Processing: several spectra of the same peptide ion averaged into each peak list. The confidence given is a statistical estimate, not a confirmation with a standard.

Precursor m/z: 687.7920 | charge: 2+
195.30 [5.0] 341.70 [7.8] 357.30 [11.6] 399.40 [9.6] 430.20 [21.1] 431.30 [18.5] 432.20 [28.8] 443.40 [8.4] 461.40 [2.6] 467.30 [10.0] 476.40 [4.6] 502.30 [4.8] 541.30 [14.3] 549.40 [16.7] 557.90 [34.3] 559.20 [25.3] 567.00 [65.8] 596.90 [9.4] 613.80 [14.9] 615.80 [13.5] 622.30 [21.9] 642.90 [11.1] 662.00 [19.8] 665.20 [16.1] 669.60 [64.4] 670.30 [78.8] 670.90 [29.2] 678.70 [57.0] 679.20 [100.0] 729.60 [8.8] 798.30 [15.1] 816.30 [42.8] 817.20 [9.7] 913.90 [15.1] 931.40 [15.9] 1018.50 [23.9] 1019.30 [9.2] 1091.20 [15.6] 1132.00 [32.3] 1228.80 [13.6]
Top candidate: LENSDSNSEDHK, 99%
PTMs: none
Theoretical neutral mass: 1373.5695 Da
Backbone bonds with an ion: 6 of 11
Source protein: Signal recognition particle subunit srp72 (srp72, O59787)
Protein positions: 170-181
Order not fixed by the main ion series: L1-E2, S6-E9, H11-K12
What each peak is:
ion	m/z
b3	357.30
y3	399.40
b5-H2O	541.30
y10-H2O²⁺	557.90
b5	559.20
y10²⁺	567.00
y11-H2O²⁺	622.30
prec-H2O²⁺	678.70
y7-H2O	798.30
y7	816.30
y7+i	817.20
y8	931.40
y9	1018.50
b10	1091.20

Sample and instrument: The sample was obtained from Schizosaccharomyces pombe. These are CID spectra. The fragment scans are low resolution (about ±0.5 m/z).